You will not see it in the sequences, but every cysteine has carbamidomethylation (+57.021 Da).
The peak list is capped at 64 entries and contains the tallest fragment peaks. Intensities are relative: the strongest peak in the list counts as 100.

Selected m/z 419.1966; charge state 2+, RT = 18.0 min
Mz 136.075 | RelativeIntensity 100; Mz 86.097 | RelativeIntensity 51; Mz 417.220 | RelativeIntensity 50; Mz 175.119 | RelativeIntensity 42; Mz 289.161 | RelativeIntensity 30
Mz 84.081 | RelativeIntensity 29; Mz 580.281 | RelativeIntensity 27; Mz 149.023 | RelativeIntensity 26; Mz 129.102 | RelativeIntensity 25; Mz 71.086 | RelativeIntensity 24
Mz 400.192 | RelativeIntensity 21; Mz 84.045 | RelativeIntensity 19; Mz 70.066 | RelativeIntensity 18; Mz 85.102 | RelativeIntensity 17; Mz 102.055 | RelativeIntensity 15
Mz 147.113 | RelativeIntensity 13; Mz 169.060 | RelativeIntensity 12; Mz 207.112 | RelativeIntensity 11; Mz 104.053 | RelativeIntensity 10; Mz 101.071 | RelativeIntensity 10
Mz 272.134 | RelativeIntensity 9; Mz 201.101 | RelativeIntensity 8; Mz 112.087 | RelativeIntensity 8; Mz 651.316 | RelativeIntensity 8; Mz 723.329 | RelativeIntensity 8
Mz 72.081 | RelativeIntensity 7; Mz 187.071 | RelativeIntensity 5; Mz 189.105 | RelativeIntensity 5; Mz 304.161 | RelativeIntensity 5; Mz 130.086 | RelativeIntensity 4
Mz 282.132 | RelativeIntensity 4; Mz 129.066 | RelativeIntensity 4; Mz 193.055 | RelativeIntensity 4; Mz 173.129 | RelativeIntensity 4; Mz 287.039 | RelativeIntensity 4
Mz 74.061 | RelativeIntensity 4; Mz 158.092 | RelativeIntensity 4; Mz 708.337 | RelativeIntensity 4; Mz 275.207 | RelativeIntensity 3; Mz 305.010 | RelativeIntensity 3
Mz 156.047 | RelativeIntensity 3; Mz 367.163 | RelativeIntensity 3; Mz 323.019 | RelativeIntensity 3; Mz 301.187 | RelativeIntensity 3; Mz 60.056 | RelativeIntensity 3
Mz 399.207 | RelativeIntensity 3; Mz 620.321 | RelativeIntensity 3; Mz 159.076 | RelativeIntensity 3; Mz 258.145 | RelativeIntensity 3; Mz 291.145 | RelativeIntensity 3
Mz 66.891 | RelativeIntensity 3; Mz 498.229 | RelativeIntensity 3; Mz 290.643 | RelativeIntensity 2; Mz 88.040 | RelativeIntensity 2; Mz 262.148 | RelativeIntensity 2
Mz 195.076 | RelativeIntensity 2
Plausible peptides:
1) EGAYQNR 99%
PTMs: none | Formula: C34H52N12O13 | Calculated monoisotopic mass: 836.3777 Da | Share of listed intensity explained: 54% | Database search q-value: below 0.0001 | Protein: IQ motif and Sec7 domain ArfGEF 2 (IQSEC2, A0A1D5QE91) | Species: Macaca mulatta | Neutral mass: 836.379 Da
Interpreted peaks: y1 = 175.119 | y2 = 289.161 | y3 = 417.220 | y4 = 580.281 | y4²⁺ = 290.643 | y5 = 651.316 | y6 = 708.337 | b2 = 187.071 | y1-NH3 = 158.092 | y2-NH3 = 272.134 | y3-H2O = 399.207 | y3-NH3 = 400.192 | y4-NH3²⁺ = 282.132 | b2-H2O = 169.060 | a1 = 102.055 | a2 = 159.076 | internal GA = 129.066 | immonium E-H2O = 84.045 | immonium Q = 101.071 | immonium R-NH3 = 112.087 | immonium Y = 136.075

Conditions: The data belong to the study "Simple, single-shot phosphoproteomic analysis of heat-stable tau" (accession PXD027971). Species in the dataset: Macaca mulatta and Rattus norvegicus. Proteins were subjected to digestion with trypsin. The instrument used was Q Exactive.